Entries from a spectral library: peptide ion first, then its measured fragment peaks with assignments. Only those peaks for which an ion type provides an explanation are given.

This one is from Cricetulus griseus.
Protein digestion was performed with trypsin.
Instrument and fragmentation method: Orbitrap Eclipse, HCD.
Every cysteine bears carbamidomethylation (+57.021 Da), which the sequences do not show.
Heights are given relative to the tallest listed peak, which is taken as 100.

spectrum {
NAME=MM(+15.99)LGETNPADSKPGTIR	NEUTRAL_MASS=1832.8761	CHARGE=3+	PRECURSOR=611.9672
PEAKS
[171.113, 4.0] = internal LG
[175.119, 13.0] = y1
[187.071, 5.0] = internal GE
[215.085, 12.0] = b2-CH4SO
[216.098, 4.9] = internal TN
[216.135, 6.0] = internal SK
[233.132, 9.5] = internal M(+15.99)L-CO
[261.127, 5.5] = internal M(+15.99)L
[279.084, 62.4] = b2
[284.124, 11.1] = internal PAD
[300.156, 4.2] = internal LGE
[328.170, 5.8] = b3-CH4SO
[371.157, 4.6] = internal PADS
[379.730, 4.0] = y7++
[392.168, 15.5] = b3
[499.252, 10.0] = internal PADSK
[521.289, 45.8] = y10++
[543.326, 100.0] = y5
[568.287, 5.5] = y16+++
[578.310, 16.5] = y11++
[590.634, 19.9] = precursor-CH4SO+++
[628.834, 23.1] = y12++
[671.420, 8.9] = y6
[684.348, 4.4] = y13-H2O++
[693.355, 13.3] = y13++
[712.861, 7.3] = y14-H2O++
[721.866, 77.7] = y14++
[729.324, 7.0] = b7-CH4SO
[758.453, 32.3] = y7
[769.404, 8.0] = y15-H2O++
[769.899, 10.2] = y15-NH3++
[778.408, 97.3] = y15++
[793.322, 9.8] = b7
[819.926, 4.2] = y16-CH4SO++
[851.925, 9.3] = y16++
[873.479, 32.2] = y8
[944.516, 10.7] = y9
[1041.569, 63.8] = y10
[1155.612, 7.9] = y11
}
Assignment confidence: 0.95

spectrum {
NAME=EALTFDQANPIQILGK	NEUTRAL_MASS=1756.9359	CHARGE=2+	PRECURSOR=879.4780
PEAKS
[147.113, 11.0] = y1
[157.134, 17.9] = internal AL-CO
[173.092, 11.6] = a2
[185.129, 26.6] = internal AL
[197.129, 7.1] = internal LT-H2O
[201.087, 45.1] = b2
[204.135, 48.7] = y2
[215.139, 14.7] = internal LT
[221.129, 11.3] = internal TF-CO
[249.124, 8.4] = internal TF
[296.161, 11.0] = b3-H2O
[314.172, 20.2] = b3
[317.219, 49.6] = y3
[339.203, 9.4] = internal PIQ
[364.152, 11.5] = internal TFD
[397.209, 38.4] = b4-H2O
[415.219, 15.3] = b4
[430.303, 31.7] = y4
[452.288, 10.7] = internal PIQI
[492.209, 6.9] = internal TFDQ
[541.336, 8.7] = y5-NH3
[544.277, 13.8] = b5-H2O
[558.362, 24.5] = y5
[768.499, 100.0] = y7
[787.364, 9.1] = b7-H2O
[858.400, 12.8] = b8-H2O
[882.542, 58.4] = y8
[953.579, 51.4] = y9
[990.453, 8.4] = b9
[1064.612, 15.2] = y10-NH3
[1081.639, 31.6] = y10
[1196.665, 84.4] = y11
[1343.734, 54.4] = y12
[1444.780, 39.3] = y13
}
Assignment confidence: 0.99

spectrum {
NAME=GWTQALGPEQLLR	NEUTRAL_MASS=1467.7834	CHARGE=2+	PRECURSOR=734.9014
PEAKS
[159.092, 4.1] = imm W
[175.119, 10.8] = y1
[200.103, 2.9] = internal QA
[212.103, 3.6] = internal TQ-H2O
[216.113, 7.4] = a2
[230.114, 10.1] = internal TQ
[242.150, 2.2] = internal QL
[244.108, 16.0] = b2
[283.141, 3.0] = internal TQA-H2O
[288.204, 3.7] = y2
[301.151, 9.1] = internal TQA
[327.146, 2.1] = b3-H2O
[345.157, 4.4] = b3
[401.288, 2.9] = y3
[416.194, 2.3] = internal WTQ
[455.204, 3.3] = b4-H2O
[516.258, 2.8] = a5
[526.242, 4.1] = b5-H2O
[527.227, 2.5] = b5-NH3
[529.347, 3.6] = y4
[544.254, 8.6] = b5
[553.821, 6.9] = y10-H2O++
[604.345, 3.4] = y11-H2O++
[629.341, 3.2] = a6
[639.326, 4.1] = b6-H2O
[640.315, 2.3] = b6-NH3
[657.337, 5.5] = b6
[725.894, 2.4] = precursor-H2O++
[755.442, 31.1] = y6
[795.438, 2.2] = y7-NH3
[812.464, 100.0] = y7
[925.548, 48.6] = y8
[996.586, 36.6] = y9
[1107.618, 2.9] = y10-NH3
[1124.644, 11.7] = y10
[1225.691, 8.6] = y11
}
Assignment confidence: 0.99

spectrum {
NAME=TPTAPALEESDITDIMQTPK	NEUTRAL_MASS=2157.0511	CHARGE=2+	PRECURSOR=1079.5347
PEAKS
[169.097, 26.7] = internal AP
[171.113, 32.2] = a2
[181.097, 16.3] = b2-H2O
[199.108, 49.6] = b2
[226.155, 12.7] = y2-H2O
[244.166, 62.5] = y2
[252.134, 13.8] = internal PTA-H2O
[270.145, 25.3] = internal PTA
[282.145, 40.1] = b3-H2O
[282.182, 22.1] = internal PAL
[300.156, 24.7] = b3
[327.167, 21.2] = internal QTP
[343.198, 15.7] = a4
[345.214, 31.2] = y3
[353.183, 71.6] = b4-H2O
[371.193, 79.3] = b4
[411.225, 17.9] = internal PALE
[473.275, 13.6] = y4
[539.283, 18.3] = b6
[540.269, 16.8] = internal PALEE
[604.314, 28.9] = y5
[652.367, 12.5] = b7
[717.397, 24.0] = y6
[832.423, 12.4] = y7
[894.440, 47.8] = y16++
[933.473, 30.1] = y8
[1046.550, 15.6] = y9
[1071.026, 19.7] = precursor-NH3++
[1161.583, 16.9] = y10
[1248.613, 34.0] = y11
[1377.656, 36.5] = y12
[1441.667, 11.8] = b14
[1488.685, 10.6] = y13-H2O
[1506.701, 45.0] = y13
[1619.784, 20.1] = y14
[1620.782, 22.0] = y14 13C
[1690.812, 11.0] = y15
[1691.822, 15.6] = y15 13C
[1787.872, 100.0] = y16
}
Assignment confidence: 0.99

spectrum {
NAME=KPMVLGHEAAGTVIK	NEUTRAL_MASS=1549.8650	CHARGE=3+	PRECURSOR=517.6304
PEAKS
[130.086, 25.1] = y1-NH3
[147.113, 50.2] = y1
[201.106, 11.4] = internal PM-CO
[226.155, 8.8] = b2
[229.101, 21.6] = internal PM
[260.197, 24.8] = y2
[328.170, 22.3] = internal PMV
[373.706, 8.1] = b7-NH3++
[382.218, 20.7] = b7++
[446.740, 22.2] = b8++
[463.260, 10.7] = y9++
[474.932, 19.8] = y14+++
[482.258, 15.0] = b9++
[491.771, 9.3] = y10++
[509.267, 17.4] = b10-NH3++
[511.627, 13.6] = precursor-H2O+++
[511.957, 40.9] = precursor-NH3+++
[546.289, 10.4] = b11++
[548.312, 14.6] = y11++
[587.807, 44.4] = b12-H2O++
[588.373, 22.0] = y6
[596.812, 20.2] = b12++
[597.847, 16.4] = y12++
[626.371, 22.0] = b6
[637.341, 13.2] = b13-H2O++
[659.410, 48.8] = y7
[663.367, 27.3] = y13++
[702.889, 8.6] = b14++
[711.894, 100.0] = y14++
[763.430, 8.0] = b7
[788.452, 35.8] = y8
[925.512, 9.8] = y9
[982.534, 21.8] = y10
[1095.618, 14.0] = y11
}
Assignment confidence: 0.99